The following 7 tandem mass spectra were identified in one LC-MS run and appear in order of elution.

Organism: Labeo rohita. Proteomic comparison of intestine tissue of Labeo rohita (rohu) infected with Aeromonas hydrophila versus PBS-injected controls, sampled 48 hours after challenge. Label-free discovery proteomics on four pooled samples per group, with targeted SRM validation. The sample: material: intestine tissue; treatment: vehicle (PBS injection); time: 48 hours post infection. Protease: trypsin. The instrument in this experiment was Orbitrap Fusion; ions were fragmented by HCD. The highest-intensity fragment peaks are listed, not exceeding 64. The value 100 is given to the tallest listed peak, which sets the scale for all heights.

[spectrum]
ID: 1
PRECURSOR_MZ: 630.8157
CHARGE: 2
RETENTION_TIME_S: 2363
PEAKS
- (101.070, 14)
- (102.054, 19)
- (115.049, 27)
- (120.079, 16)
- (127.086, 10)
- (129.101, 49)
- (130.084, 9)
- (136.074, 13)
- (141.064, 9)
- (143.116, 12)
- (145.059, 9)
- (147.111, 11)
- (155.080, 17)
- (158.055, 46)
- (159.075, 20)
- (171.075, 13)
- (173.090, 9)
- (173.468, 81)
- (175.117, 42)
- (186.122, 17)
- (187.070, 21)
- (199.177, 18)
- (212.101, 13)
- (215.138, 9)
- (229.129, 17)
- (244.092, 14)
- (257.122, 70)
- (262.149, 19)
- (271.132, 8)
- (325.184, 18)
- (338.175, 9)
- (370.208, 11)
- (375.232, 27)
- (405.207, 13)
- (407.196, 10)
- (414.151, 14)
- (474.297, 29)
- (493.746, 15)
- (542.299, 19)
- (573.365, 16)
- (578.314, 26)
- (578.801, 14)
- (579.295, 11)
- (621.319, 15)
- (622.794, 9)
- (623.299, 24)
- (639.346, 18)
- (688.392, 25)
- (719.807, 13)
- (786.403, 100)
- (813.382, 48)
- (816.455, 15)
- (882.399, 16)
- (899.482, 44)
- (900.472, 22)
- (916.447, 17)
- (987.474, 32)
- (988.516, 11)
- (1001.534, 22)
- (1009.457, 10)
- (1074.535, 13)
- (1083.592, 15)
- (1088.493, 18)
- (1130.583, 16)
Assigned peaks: 175.117 is y1; 474.297 is y4; 375.232 is y3; 688.392 is y6; 187.070 is b2; 159.075 is a2; 262.149 is y2; 573.365 is y5; 816.455 is y7; 101.070 is imm(Q); 1074.535 is y10
Putative peptide: DASGNQDVVISR (firm)
PTMs: none; Precursor mass error: +5.0 ppm; Backbone bonds with an ion: 8 of 11; Observed mass: 1259.617 Da; Order not fixed by the main ion series: D1-A2, S3-N5

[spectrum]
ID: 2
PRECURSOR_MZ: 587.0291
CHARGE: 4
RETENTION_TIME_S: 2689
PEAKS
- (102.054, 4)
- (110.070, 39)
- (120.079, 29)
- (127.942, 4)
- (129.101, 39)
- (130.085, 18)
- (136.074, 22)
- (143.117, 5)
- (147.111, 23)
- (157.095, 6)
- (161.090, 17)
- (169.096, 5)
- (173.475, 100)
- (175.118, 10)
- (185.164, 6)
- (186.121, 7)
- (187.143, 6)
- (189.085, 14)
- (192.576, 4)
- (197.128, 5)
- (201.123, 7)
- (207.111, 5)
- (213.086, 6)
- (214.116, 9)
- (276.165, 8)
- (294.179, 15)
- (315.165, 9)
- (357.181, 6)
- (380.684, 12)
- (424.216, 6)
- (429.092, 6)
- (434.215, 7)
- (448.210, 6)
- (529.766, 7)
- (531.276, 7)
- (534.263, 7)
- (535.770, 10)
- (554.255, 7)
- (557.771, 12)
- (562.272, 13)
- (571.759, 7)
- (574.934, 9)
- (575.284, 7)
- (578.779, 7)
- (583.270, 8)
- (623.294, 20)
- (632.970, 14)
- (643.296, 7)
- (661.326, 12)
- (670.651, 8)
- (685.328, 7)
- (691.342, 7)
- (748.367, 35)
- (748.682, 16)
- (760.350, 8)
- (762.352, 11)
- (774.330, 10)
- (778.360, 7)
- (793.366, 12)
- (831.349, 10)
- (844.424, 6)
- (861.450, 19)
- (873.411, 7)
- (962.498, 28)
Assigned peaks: 129.101 is y1-H2O; 110.070 is imm(H); 120.079 is imm(F); 147.111 is y1; 623.294 is y5; 130.085 is y1-NH3; 161.090 is a2; 748.682 is y19³⁺; 294.179 is y2; 189.085 is b2; 380.684 is y6²⁺; 793.366 is b14²⁺; 574.934 is b15³⁺; 760.350 is y6; 670.651 is y17³⁺; 102.054 is imm(E)
Putative peptide: TSFNHFDKDHSGVLHAEEFK (good)
PTMs: none; Precursor mass error: +0.0 ppm; Backbone bonds with an ion: 7 of 19; Protein's organism: Labeo rohita; Observed mass: 2344.087 Da; Order not fixed by the main ion series: N4-L14, A16-E18

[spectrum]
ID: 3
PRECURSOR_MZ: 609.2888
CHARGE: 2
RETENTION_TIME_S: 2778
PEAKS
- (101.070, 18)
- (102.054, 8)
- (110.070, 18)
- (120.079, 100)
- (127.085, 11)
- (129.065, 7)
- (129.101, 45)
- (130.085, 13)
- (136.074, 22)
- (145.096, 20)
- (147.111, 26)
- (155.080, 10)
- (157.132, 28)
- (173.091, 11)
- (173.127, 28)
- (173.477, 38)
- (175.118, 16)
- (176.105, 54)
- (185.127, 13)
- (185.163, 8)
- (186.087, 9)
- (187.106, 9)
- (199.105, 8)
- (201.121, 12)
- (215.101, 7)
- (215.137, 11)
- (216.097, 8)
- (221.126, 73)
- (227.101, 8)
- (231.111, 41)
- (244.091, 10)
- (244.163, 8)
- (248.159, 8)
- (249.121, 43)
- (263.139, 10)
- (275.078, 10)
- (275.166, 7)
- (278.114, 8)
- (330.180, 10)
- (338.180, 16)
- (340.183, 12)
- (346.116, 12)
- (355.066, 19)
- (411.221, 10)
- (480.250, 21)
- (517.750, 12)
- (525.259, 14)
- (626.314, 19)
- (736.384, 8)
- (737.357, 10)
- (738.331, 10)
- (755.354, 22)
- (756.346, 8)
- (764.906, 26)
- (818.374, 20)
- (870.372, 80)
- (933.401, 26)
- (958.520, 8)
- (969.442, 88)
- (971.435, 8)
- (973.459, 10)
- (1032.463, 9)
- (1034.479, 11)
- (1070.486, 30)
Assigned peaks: 120.079 is imm(F); 969.442 is y8; 870.372 is y7; 221.126 is a2; 129.101 is y1-H2O; 249.121 is b2; 231.111 is b2-H2O; 1070.486 is y9; 173.127 is int. TV-CO; 147.111 is y1; 136.074 is imm(Y); 755.354 is y6; 626.314 is y5; 525.259 is y4; 130.085 is y1-NH3; 201.121 is int. TV; 330.180 is b3-H2O; 411.221 is y3; 738.331 is y6-NH3; 187.106 is int. VD-CO; 216.097 is int. TN; 102.054 is imm(E); 248.159 is y2; 215.101 is int. VD
Putative peptide: FTVDETNYTK (firm)
PTMs: none; Precursor mass error: +1.5 ppm; Backbone bonds with an ion: 9 of 9; Protein's organism: Labeo rohita; Observed mass: 1216.563 Da; Order not fixed by the main ion series: none

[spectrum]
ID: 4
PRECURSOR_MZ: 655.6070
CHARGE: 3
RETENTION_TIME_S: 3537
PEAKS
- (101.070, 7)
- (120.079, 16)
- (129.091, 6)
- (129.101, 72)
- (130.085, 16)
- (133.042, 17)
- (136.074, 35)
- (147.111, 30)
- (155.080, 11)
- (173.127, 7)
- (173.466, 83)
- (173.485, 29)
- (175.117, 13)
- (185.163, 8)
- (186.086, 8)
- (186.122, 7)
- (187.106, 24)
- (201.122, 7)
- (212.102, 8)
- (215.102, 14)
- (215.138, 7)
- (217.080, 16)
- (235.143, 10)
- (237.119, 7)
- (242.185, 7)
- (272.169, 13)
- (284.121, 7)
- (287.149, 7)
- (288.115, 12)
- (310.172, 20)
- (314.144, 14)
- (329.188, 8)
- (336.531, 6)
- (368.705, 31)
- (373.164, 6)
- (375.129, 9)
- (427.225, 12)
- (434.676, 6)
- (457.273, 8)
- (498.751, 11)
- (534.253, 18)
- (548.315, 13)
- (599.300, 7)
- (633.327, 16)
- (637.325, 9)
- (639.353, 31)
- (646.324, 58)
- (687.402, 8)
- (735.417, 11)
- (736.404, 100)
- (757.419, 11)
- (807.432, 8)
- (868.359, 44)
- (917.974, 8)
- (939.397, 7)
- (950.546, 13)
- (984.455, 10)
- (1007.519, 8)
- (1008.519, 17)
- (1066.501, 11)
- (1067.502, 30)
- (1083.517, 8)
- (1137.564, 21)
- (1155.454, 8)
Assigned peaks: 736.404 is y8; 639.353 is y7; 368.705 is y8²⁺; 187.106 is a2; 133.042 is imm(C(cam)); 120.079 is imm(F); 215.102 is b2; 175.117 is y1; 272.169 is y2; 375.129 is b3; 329.188 is y3; 807.432 is y9; 212.102 is int. PGG
Putative peptide: DVC[Carbamidomethyl]C[Carbamidomethyl]SFDC[Carbamidomethyl]NAPGGPVGPR (good)
PTMs: carbamidomethylation on C3, carbamidomethylation on C4 and carbamidomethylation on C8; Precursor mass error: +0.8 ppm; Backbone bonds with an ion: 8 of 17; Protein's organism: Labeo rohita; Observed mass: 1963.799 Da; Order not fixed by the main ion series: D1-V2, C4-N9, G12-V15

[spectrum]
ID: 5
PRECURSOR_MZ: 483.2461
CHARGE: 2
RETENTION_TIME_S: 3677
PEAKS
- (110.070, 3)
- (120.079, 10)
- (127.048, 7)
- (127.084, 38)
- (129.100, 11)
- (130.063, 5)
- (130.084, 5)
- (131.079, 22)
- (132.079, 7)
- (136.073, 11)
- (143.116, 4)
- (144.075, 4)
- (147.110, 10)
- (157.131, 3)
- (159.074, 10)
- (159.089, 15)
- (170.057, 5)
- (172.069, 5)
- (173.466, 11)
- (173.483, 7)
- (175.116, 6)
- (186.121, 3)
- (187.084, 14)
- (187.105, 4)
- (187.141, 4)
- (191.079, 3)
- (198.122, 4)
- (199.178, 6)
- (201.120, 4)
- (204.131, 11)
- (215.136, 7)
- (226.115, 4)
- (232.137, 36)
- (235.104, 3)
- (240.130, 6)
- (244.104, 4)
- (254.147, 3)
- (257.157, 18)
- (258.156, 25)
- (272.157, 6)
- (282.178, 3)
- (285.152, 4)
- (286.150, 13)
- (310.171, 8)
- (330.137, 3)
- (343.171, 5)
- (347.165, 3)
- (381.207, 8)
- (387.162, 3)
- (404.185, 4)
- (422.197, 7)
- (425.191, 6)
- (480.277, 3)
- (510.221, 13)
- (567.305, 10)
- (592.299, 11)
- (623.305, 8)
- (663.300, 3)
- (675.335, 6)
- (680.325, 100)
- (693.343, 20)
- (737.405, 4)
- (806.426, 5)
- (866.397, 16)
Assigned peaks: 680.325 is y6; 232.137 is y2; 258.156 is a2; 866.397 is y7; 159.089 is imm(W); 286.150 is b2; 510.221 is y4; 136.073 is imm(Y); 623.305 is y5; 425.191 is y7-NH3²⁺; 175.116 is y1; 343.171 is b3; 347.165 is y3; 330.137 is y3-NH3; 663.300 is y6-NH3
Putative peptide: VWGIYDGR (firm)
PTMs: none; Precursor mass error: +1.0 ppm; Backbone bonds with an ion: 7 of 7; Observed mass: 964.478 Da; Order not fixed by the main ion series: none

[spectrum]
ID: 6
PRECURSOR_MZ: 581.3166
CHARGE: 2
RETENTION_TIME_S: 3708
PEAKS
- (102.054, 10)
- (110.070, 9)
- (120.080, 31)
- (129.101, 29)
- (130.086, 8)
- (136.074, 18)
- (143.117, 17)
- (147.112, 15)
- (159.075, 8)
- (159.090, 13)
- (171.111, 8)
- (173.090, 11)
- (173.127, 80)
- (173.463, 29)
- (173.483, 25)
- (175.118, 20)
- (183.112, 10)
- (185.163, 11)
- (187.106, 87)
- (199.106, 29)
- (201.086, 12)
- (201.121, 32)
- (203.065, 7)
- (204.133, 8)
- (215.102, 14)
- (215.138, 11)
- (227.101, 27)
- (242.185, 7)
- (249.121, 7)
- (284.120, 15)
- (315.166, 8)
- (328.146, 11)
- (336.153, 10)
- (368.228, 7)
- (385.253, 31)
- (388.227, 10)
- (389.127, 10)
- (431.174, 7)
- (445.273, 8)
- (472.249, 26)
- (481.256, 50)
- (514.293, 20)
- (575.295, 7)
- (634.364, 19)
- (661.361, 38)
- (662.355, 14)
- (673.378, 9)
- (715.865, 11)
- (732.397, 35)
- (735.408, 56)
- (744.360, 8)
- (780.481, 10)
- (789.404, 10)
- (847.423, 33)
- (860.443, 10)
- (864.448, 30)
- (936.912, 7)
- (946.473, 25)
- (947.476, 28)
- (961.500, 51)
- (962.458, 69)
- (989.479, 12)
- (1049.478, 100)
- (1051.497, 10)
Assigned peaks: 173.127 is a2; 735.408 is y6; 961.500 is y8; 481.256 is y8²⁺; 847.423 is y7-NH3; 201.121 is b2; 120.080 is imm(F); 864.448 is y7; 472.249 is y8-H2O²⁺; 175.118 is y1; 634.364 is y5; 328.146 is int. PET; 388.227 is y3; 183.112 is b2-H2O; 102.054 is imm(E)
Putative peptide: SLPETFVNVR (firm)
PTMs: none; Precursor mass error: -0.3 ppm; Backbone bonds with an ion: 6 of 9; Observed mass: 1160.619 Da; Order not fixed by the main ion series: S1-L2, F6-V7, N8-V9
Further peaks fit a co-eluting peptide: ISDDAFEPLR/2 at m/z 581.79, with 385.253 is y3; 431.174 is b4; 514.293 is y4; 661.361 is y5; 732.397 is y6; 1049.478 is y9

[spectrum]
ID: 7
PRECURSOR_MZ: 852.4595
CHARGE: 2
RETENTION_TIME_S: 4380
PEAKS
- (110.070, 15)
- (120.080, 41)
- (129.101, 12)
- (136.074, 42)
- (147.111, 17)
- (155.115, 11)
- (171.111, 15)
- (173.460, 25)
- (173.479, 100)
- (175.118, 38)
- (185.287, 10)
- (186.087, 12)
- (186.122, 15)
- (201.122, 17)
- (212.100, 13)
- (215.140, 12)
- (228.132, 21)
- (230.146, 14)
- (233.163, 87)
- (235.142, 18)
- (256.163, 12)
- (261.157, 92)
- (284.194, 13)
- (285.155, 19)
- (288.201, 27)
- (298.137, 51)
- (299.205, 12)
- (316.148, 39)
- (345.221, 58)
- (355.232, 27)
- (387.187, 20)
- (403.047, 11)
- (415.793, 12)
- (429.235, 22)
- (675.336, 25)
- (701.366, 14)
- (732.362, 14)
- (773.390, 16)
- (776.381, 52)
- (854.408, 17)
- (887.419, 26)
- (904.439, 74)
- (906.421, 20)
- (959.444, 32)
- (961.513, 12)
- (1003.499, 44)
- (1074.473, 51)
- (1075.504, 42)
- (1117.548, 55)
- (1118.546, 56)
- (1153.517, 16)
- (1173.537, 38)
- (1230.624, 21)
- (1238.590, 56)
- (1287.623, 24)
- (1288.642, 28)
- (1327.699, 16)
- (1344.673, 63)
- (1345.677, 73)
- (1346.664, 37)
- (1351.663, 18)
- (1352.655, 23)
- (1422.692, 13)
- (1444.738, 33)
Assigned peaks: 261.157 is b2; 233.163 is a2; 904.439 is y8; 1345.677 is y13 13C; 1344.673 is y13; 345.221 is y3; 1118.546 is y10 13C; 1117.548 is y10; 776.381 is y7; 1003.499 is y9; 120.080 is imm(F); 175.118 is y1; 288.201 is y2; 887.419 is y8-NH3; 675.336 is y6; 228.132 is int. GGL; 1230.624 is y11; 285.155 is int. GLN
Putative peptide: LFVGGLNVQTTNDGLR (firm)
PTMs: none; Precursor mass error: +2.5 ppm; Backbone bonds with an ion: 11 of 15; Protein's organism: Labeo rohita; Observed mass: 1702.904 Da; Order not fixed by the main ion series: L1-F2, T11-D13